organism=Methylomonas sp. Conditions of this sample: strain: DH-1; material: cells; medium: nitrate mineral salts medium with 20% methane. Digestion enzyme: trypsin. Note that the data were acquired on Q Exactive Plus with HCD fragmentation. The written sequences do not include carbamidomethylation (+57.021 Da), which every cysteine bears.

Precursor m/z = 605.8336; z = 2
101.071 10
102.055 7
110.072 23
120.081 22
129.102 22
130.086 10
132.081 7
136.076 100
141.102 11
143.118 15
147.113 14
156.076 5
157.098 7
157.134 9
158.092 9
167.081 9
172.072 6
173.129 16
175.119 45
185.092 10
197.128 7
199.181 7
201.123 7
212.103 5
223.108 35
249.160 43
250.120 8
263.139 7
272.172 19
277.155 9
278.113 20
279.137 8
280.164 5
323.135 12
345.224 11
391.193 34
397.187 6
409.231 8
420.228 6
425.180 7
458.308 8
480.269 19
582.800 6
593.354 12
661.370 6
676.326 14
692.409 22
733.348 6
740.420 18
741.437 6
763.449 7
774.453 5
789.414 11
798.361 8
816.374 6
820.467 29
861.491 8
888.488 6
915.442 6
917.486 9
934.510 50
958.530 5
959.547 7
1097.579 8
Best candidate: LYNGASFIGLR [0.99]
Formula: C56H87N15O15
Monoisotopic mass: 1209.6506 Da
Error: +1.7 ppm
Explained intensity: 49%
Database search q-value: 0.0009
Order not shown by the fragments: S6-F7, G9-L10
Fragment assignments:
ion	m/z
imm(F)	120.08
imm(Y)	136.08
y(1)-NH3	158.09
NG internal	172.07
y(1)	175.12
a(2)	249.16
YN-CO internal	250.12
b(2)	277.16
YN internal	278.11
y(3)	345.22
b(3)	391.19
y(4)	458.31
y(6)	692.41
y(7)	763.45
y(8)	820.47
y(9)-NH3	917.49
y(9)	934.51
y(10)	1097.58